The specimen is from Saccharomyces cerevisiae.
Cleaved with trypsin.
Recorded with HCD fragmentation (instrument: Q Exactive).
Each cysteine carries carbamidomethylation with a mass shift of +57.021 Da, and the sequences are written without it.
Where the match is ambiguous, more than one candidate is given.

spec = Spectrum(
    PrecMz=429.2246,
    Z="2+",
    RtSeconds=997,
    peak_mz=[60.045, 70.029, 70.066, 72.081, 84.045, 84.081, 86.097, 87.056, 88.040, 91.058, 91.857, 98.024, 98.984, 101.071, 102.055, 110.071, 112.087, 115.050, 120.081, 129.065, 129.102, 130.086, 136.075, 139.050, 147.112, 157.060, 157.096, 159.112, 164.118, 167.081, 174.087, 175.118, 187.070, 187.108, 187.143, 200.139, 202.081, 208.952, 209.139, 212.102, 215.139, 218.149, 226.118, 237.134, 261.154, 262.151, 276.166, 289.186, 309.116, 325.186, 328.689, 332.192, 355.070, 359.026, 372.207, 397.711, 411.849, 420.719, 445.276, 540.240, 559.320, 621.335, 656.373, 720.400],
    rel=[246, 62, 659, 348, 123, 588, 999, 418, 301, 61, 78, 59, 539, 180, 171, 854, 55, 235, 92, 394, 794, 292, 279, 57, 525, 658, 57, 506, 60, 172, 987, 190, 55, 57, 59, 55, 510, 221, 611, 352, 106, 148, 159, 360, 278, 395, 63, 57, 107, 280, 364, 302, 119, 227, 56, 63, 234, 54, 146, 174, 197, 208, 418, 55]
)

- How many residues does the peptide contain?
  8 residues long.

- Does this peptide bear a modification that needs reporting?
  No reportable modification.

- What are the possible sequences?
  1. NSPNIANK (prob. 99%)

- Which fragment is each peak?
  147.112: y1, 261.154: y2, 332.192: y3, 445.276: y4, 559.320: y5, 656.373: y6, 328.689: y6++, 372.207: y7++, 202.081: b2, 129.102: y1-H2O, 130.086: y1-NH3, 87.056: a1, 174.087: a2, 325.186: PNI internal, 60.045: immonium S, 70.066: immonium P, 84.081: immonium K-NH3, 86.097: immonium L/I

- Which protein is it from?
  Acyl carrier protein, mitochondrial (ACP1, P32463), residues 59 to 66.